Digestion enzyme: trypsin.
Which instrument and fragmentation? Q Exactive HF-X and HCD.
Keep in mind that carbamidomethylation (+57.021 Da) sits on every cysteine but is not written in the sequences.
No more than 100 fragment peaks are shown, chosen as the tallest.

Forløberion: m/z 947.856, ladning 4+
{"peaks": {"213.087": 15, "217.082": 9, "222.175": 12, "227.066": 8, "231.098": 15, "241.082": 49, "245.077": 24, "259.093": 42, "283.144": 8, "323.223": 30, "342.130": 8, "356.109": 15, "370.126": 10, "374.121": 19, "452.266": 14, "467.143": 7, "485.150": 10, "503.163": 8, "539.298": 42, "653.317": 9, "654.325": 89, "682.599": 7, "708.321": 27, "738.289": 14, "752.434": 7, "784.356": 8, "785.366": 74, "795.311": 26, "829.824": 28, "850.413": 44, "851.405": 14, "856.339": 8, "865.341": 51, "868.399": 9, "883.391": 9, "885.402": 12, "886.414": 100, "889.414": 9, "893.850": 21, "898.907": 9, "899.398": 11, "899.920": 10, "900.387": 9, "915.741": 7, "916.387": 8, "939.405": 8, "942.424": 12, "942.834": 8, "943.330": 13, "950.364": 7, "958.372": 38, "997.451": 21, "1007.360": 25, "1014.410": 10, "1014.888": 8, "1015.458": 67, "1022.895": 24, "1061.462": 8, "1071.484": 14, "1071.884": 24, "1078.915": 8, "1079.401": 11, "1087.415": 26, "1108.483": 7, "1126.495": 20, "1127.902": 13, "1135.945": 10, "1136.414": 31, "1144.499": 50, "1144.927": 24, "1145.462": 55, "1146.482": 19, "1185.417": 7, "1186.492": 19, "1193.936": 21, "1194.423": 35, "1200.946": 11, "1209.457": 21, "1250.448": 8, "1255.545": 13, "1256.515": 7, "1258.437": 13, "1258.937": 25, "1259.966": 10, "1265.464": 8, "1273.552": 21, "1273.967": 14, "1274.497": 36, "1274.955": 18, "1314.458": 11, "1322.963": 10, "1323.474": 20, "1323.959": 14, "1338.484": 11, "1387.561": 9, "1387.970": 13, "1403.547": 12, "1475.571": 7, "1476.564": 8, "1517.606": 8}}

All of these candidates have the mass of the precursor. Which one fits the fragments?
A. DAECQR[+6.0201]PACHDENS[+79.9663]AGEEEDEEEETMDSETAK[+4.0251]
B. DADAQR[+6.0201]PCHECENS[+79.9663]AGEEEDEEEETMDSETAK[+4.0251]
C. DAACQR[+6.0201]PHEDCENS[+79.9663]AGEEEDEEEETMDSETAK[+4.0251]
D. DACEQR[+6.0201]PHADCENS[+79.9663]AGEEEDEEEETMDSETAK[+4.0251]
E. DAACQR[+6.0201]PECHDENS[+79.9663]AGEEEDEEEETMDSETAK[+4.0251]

Best fit: C
The b and y ion matches total 21 for A, 22 for B, 25 for C, 23 for D and 22 for E.

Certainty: 0.99
Labelled peaks: 213.087 (internal ET-H2O); 217.082 (internal SE); 222.175 (y2); 227.066 (internal ED-H2O); 231.098 (internal ET); 241.082 (internal EE-H2O); 245.077 (internal ED); 259.093 (internal EE); 323.223 (y3); 356.109 (internal EED-H2O); 374.121 (internal EED); 452.266 (y4); 503.163 (internal EEED); 539.298 (y5); 654.325 (y6); 708.321 (b6); 738.289 (b12^2); 785.366 (y7); 795.311 (b13^2); 829.824 (b14-H3PO4^2); 865.341 (b15-H3PO4^2); 868.399 (y8-H2O); 886.414 (y8); 893.850 (b16-H3PO4^2); 942.424 (b8); 942.834 (b16^2); 943.330 (b16^2+i); 958.372 (b17-H3PO4^2); 997.451 (y9-H2O); 1007.360 (b17^2); 1015.458 (y9); 1022.895 (b18-H3PO4^2); 1071.484 (b9); 1071.884 (b18^2); 1087.415 (b19-H3PO4^2); 1126.495 (y10-H2O); 1127.902 (b19-NH3^2); 1136.414 (b19^2); 1144.499 (y10); 1144.927 (b20-H3PO4^2); 1185.417 (b20-NH3^2); 1186.492 (b10); 1193.936 (b20^2); 1209.457 (b21-H3PO4^2); 1255.545 (y11-H2O); 1256.515 (y11-NH3); 1258.437 (b21^2); 1258.937 (b21^2+i); 1273.552 (y11); 1273.967 (b22-H3PO4^2); 1314.458 (b22-NH3^2); 1322.963 (b22^2); 1323.474 (b22^2+i); 1338.484 (b23-H3PO4^2); 1475.571 (b12); 1476.564 (b12+i); 1517.606 (y13)